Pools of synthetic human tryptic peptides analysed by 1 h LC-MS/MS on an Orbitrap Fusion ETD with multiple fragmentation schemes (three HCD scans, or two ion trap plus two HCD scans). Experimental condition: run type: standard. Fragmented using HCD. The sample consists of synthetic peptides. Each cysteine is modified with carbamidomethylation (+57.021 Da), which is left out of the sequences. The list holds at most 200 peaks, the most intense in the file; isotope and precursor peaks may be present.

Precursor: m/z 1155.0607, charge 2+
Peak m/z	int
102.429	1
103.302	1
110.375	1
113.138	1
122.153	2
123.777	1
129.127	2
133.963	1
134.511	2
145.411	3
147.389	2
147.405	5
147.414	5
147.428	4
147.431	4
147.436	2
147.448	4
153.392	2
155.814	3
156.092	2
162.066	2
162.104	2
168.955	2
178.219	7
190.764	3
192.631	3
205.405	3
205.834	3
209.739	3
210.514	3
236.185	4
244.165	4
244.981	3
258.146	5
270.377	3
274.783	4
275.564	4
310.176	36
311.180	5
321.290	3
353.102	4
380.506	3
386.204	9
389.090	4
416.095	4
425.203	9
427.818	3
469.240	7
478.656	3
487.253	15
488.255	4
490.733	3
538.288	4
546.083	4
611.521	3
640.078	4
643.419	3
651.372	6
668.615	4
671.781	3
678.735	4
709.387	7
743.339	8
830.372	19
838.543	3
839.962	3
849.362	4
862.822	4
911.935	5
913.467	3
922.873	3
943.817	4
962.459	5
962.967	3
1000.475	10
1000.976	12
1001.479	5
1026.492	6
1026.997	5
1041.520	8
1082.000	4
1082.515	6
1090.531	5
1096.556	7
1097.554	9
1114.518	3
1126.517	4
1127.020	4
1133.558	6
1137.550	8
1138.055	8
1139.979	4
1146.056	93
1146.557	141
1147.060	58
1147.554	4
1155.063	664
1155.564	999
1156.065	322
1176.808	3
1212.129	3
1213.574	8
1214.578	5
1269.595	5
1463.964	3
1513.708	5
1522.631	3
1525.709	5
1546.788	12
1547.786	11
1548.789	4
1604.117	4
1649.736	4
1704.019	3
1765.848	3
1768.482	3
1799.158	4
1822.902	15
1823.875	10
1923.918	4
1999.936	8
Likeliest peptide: EKQTPSLEQGDTQSELLDYK (firm, 99%)
Calculated mass: 2308.1071 Da
Precursor error: -0.1 ppm
Explained intensity: 88%
Neutral mass: 2308.107 Da
Order not fixed by the main ion series: P5-L7, G10-D11, T12-E15
Fragment matches: b2 258.15, y2 310.18, y2 iso1 311.18, b3 386.20, y3 425.20, b4-H2O 469.24, b4 487.25, b4 iso1 488.26, y4 538.29, y5 651.37, y16++ 911.94, b8 913.47, y17++ 962.46, y17++ iso1 962.97, b18++ 1000.48, b18++ iso1 1000.98, b18++ iso2 1001.48, y18++ 1026.49, y18++ iso1 1027.00, b9 1041.52, b19++ 1082.00, y19++ 1090.53, y9 1096.56, y9 iso1 1097.55, prec-H2O++ 1146.06, prec-H2O++ iso1 1146.56, prec-H2O++ iso2 1147.06, prec-H2O++ iso3 1147.55, prec++ 1155.06, prec++ iso1 1155.56, prec++ iso2 1156.07, b11 1213.57, b11 iso1 1214.58, y13 1525.71, y16 1822.90, y17 1923.92, b18 1999.94